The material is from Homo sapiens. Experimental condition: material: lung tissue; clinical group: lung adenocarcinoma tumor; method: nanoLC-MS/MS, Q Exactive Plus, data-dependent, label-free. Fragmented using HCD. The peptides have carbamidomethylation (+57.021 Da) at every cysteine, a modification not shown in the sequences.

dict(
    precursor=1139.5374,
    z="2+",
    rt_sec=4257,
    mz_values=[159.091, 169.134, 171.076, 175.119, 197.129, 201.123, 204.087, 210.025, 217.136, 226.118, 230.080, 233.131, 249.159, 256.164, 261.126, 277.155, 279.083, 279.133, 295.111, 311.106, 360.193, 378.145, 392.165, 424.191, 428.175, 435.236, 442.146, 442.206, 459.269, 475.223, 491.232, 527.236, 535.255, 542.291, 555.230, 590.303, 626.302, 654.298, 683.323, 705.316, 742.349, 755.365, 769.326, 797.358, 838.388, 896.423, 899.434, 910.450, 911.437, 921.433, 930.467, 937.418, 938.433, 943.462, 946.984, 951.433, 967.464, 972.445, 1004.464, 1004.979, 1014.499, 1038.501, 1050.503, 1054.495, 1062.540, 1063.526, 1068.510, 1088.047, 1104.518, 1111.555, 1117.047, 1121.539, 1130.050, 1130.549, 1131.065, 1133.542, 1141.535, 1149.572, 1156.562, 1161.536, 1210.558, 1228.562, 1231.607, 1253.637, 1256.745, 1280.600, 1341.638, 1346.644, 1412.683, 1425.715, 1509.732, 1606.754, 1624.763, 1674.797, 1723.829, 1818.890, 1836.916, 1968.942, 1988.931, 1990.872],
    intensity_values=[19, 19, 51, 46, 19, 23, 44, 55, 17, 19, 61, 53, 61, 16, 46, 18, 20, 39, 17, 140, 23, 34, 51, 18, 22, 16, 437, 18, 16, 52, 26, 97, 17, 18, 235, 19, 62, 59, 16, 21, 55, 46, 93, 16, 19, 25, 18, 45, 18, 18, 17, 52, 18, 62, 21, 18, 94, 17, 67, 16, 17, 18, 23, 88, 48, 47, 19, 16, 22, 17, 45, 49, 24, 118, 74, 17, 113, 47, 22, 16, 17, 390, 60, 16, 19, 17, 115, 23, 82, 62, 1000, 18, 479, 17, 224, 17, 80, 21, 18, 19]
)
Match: YM(+15.99)MIVDPAISSSGPAGSYRPY
ID confidence: moderate
Runners-up: YMM(+15.99)IVDPAISSSGPAGSYRPY [very low]
The peaks do not settle the modification site.
Precursor neutral mass: 2277.060 Da
Annotation under the best match: internal IS 201.123, internal GPA 226.118, internal M(+15.99)M 279.083, y2 279.133, b2 311.106, internal M(+15.99)MI 392.165, y3 435.236, b3 442.146, b4-CH4SO 491.232, a4 527.236, b4 555.230, b5-CH4SO 590.303, a5 626.302, b5 654.298, y6 742.349, y15++ 755.365, b6 769.326, y8 910.450, b8 937.418, y9 967.464, b9 1050.503, y10 1054.495, y11 1141.535, y12-H2O 1210.558, y12 1228.562, y13 1341.638, y14 1412.683, y15 1509.732, y16-H2O 1606.754, y16 1624.763, y17 1723.829, y18-H2O 1818.890, y18 1836.916